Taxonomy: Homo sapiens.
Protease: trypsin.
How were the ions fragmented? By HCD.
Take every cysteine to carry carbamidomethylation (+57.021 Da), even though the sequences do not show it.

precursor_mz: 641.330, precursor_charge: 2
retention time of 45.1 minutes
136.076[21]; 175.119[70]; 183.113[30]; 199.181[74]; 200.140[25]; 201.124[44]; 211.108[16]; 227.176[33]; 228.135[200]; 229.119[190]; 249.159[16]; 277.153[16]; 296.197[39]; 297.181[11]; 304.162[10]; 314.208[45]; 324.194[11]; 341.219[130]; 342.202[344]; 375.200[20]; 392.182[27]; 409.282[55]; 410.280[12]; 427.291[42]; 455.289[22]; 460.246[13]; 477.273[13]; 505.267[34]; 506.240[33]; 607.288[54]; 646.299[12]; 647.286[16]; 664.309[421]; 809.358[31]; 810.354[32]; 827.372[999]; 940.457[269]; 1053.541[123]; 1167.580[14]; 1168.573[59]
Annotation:
Imm-Y: 136.076
y1: 175.119
internal-LI-CO: 199.181
a2: 201.124
b2-H2O: 211.108
internal-LI: 227.176
b2: 229.119
internal-IY-CO: 249.159
internal-IY: 277.153
y2: 304.162
a3: 314.208
b3-H2O: 324.194
b3: 342.202
y3: 375.200
a4: 427.291
b4: 455.289
internal-N[+0.9840]LIY: 505.267
y4: 506.240
y5: 607.288
y6-H2O: 646.299
y6-NH3: 647.286
y6: 664.309
y7-H2O: 809.358
y7-NH3: 810.354
y7: 827.372
y8: 940.457
y9: 1053.541
y10: 1168.573
Possible sequences:
- IN[+0.9840]LIYGTMAER (confidence 0.99)
Mods: deamidation on N2
Elemental formula: C56H92N14O18S
Explained intensity: 84%
Cleavages seen: 10 of 10
Species: Homo sapiens
Measured neutral mass: 1280.645 Da